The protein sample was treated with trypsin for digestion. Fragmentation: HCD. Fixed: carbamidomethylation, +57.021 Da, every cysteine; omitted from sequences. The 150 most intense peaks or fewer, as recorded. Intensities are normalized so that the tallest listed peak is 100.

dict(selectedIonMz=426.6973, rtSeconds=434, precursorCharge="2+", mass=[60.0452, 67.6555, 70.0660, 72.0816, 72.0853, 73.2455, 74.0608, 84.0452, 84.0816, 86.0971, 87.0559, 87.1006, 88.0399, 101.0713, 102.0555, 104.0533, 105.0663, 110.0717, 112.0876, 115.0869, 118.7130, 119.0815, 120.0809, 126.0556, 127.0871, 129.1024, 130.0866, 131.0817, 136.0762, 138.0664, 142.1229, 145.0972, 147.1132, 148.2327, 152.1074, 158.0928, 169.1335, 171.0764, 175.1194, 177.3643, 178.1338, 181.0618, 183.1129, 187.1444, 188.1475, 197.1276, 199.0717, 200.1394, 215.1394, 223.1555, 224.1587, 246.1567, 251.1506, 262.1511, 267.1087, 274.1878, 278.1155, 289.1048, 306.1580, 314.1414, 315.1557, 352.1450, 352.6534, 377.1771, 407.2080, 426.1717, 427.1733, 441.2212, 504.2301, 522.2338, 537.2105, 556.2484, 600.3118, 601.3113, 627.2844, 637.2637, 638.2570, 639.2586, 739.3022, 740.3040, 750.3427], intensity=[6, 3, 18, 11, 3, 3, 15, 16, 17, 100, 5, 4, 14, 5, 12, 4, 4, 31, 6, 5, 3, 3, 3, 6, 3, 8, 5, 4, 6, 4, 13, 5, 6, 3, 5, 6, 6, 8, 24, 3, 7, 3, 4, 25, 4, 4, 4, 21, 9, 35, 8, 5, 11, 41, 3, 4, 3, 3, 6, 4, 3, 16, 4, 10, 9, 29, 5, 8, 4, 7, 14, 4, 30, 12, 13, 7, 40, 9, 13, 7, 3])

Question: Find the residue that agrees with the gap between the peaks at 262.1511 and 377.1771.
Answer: The observed gap, 115.0260, agrees with the residue mass of aspartate (D), 115.0269.

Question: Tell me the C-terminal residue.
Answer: R, arginine.

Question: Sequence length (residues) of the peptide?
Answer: 7 residues long.

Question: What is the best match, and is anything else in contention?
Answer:
#1 LTTCDSR - confident, 99%

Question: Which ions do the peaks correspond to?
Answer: [(60.0452, "immonium S"), (74.0608, "immonium T"), (86.0971, "immonium L/I"), (87.1006, "immonium L/I isotope"), (88.0399, "immonium D"), (112.0876, "immonium R-NH3"), (158.0928, "y1-NH3"), (175.1194, "y1"), (187.1444, "a2"), (188.1475, "a2 isotope"), (197.1276, "b2-H2O"), (215.1394, "b2"), (262.1511, "y2"), (377.1771, "y3"), (537.2105, "y4"), (638.2570, "y5"), (639.2586, "y5 isotope"), (739.3022, "y6"), (740.3040, "y6 isotope")]

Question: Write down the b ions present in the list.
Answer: b2.

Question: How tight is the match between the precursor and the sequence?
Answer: The calculated m/z is 426.6976, so the error is -0.8 ppm.